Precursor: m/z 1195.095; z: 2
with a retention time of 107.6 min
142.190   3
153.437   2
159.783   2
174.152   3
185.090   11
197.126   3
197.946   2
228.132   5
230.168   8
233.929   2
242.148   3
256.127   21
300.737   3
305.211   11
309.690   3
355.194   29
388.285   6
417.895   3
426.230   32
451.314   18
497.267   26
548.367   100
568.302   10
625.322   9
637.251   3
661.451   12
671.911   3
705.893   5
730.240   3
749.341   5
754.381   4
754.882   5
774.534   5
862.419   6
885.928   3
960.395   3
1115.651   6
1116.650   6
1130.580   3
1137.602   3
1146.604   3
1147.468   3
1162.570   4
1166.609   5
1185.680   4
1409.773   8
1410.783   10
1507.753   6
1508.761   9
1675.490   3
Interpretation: (+42.01)-AAAVAAAGAGEPQS(+79.97)PDELLPK(+304.21)
Confidence: 99%
Modified residues: acetylation on the N-terminus, phosphorylation on S14 and a TMTpro tag on K21
Calculated monoisotopic mass: 2388.1899 Da
Cleavages seen: 13 of 20
Measured neutral mass: 2388.175 Da
Peak assignments: {"548.367": "y2", "426.230": "b5", "355.194": "b4", "497.267": "b6", "256.127": "b3", "451.314": "y1", "661.451": "y3", "185.090": "b2", "305.211": "intact tag", "1410.783": "y10-H3PO4 isotope", "568.302": "b7", "1508.761": "y10 isotope", "625.322": "b8", "1409.773": "y10-H3PO4", "1116.650": "y7 isotope", "1115.651": "y7", "1507.753": "y10", "228.132": "a3", "754.882": "y10 2+ isotope", "774.534": "y4", "754.381": "y10 2+", "242.148": "int. AAV"}

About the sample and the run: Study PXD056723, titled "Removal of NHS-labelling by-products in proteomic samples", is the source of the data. Organisms in this study: Homo sapiens and Bos taurus. Recorded for this sample: strain: Expi293; material: cell line tryptic peptides; treatment: pooled quench conditions; extract: phosphopeptide enriched (Zr IMAC); pooled channels: Tris, hydroxylamine, methylamine quench. Proteolytic enzyme: trypsin. Data were collected with HCD fragmentation on Orbitrap Ascend.